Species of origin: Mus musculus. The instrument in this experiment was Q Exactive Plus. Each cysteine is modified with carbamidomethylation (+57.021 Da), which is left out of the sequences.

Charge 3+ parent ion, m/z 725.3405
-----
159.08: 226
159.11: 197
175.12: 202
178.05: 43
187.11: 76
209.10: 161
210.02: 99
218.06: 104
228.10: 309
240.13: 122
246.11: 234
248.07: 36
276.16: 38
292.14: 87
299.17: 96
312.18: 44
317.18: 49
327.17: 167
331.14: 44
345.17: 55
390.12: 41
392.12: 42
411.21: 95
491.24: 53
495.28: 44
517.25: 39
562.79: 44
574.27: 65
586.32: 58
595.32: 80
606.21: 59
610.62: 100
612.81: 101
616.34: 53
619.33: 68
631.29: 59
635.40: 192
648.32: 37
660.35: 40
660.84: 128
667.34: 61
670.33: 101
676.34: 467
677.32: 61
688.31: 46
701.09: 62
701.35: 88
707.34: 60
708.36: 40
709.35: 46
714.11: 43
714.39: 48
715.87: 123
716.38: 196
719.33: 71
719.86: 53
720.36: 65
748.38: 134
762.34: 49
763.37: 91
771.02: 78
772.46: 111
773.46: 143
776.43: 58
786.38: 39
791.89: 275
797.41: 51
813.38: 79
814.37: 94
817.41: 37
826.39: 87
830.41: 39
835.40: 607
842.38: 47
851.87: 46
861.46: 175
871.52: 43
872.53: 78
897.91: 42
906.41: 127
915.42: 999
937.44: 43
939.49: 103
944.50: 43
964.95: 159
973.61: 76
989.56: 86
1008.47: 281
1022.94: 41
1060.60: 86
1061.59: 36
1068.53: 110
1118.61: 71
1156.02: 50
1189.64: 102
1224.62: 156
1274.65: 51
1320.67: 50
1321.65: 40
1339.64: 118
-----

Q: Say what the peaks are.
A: {"y2 +EK": 276.16, "y6": 776.43, "y7 +Y": 939.49, "y8 +E": 1068.53, "y10 +GV": 1224.62, "y10^2+": 612.81, "y11 +D": 1339.64, "y11^2+": 670.33, "y12^2+ +V": 719.86, "y13^2+ +S": 763.37, "y14^2+ +G": 791.89, "y15^2+ +S": 835.40, "y16^2+ +C": 915.42, "y17^2+ +V": 964.95, "y18^2+ +S": 1008.47, "b2 +SA": 159.08, "b3 +S": 246.11, "b4 +V": 345.17, "y15-H2O^2+": 826.39, "y16-H2O^2+": 906.41, "b3-H2O": 228.10, "b4-H2O": 327.17, "a4": 317.18, "p-H2O^3+": 719.33, "internal-SV-CO": 159.11, "internal-SV": 187.11, "internal-CS": 248.07, "internal-CSGS": 392.12, "y12^2+ isotope": 720.36}

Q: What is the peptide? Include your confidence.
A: SASVCSGSVDGVEYSERKEK
How sure: 99%

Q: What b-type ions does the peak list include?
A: b2, b3 and b4.

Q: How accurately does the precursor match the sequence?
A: The error is +1.8 ppm, given a calculated m/z of 725.3392.